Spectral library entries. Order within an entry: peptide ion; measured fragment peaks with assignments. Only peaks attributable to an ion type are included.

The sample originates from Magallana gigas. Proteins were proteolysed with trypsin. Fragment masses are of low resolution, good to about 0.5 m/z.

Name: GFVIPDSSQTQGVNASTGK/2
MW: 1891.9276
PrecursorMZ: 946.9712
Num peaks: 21
304.2 9 b3
392.3 3 y4
417.3 8 b4
577.3 10 y6
730.1 10 y15-H2O^2+
733.4 10 y8
739.0 100 y15^2+
795.6 40 y16^2+
861.5 4 y9
931.5 4 b9
962.5 8 y10
963.6 3 y10 13C
1032.5 3 b10
1177.6 5 y12
1264.6 7 y13
1265.7 3 y13 13C
1316.6 4 b13
1317.7 3 b13 13C
1458.8 5 y15-H2O
1476.7 69 y15
1477.7 32 y15 13C
Match probability: 99%

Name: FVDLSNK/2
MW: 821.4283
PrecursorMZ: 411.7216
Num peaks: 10
219.1 39 a2
247.2 28 b2
348.3 5 y3
362.2 4 b3
403.0 15 precursor-H2O^2+
461.3 5 y4
462.2 1 y4 13C
576.3 100 y5
577.2 25 y5 13C
675.3 3 y6
Match probability: 98%

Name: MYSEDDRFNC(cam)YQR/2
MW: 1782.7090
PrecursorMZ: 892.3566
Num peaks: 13
466.2 4 y3
513.8 12 b8-H2O^2+ or y7-NH3^2+
522.3 85 y7^2+
579.9 100 y8^2+ or b9^2+
637.4 16 y9^2+
740.3 9 y5
870.4 11 y6-NH3
871.3 6 y6-NH3 13C
883.5 71 precursor-H2O^2+
887.4 4 y6
1044.3 4 b8
1609.5 8 b12
1610.5 5 b12 13C
Match probability: 90%

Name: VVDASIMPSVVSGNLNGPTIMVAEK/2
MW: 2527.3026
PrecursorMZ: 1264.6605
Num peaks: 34
446.3 6 y4
567.3 10 b6-H2O
577.3 18 y5
585.3 6 b6
698.4 14 b7-H2O
716.4 17 b7
717.5 5 b7 13C
888.5 8 y8
907.2 15 y18^2+
945.5 19 y9
946.6 13 y9 13C
972.6 11 y19^2+
981.4 8 b10-H2O
999.5 8 b10
1029.1 5 y20^2+
1059.6 25 y10
1060.6 16 y10 13C
1098.7 15 b11
1107.9 8 y22^2+
1172.6 7 y11
1185.6 6 b12
1343.7 25 y13
1344.7 17 y13 13C
1430.7 46 y14
1431.7 44 y14 13C
1451.7 5 b15-H2O
1469.7 9 b15
1470.8 11 b15 13C
1529.8 35 y15
1530.8 18 y15 13C
1583.9 11 b16
1584.9 6 b16 13C
1812.9 100 y18
1814.0 79 y18 13C
Match probability: 99%

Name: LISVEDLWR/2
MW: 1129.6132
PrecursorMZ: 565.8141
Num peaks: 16
199.2 14 a2
227.2 12 b2
314.4 4 b3
361.3 6 y2
395.4 6 b4-H2O
474.4 2 y3
556.6 38 precursor-H2O^2+
589.3 7 y4
590.4 2 y4 13C
657.4 3 b6
718.3 17 y5
719.4 3 y5 13C
770.4 3 b7
817.4 8 y6
904.5 100 y7
905.5 18 y7 13C
Match probability: 99%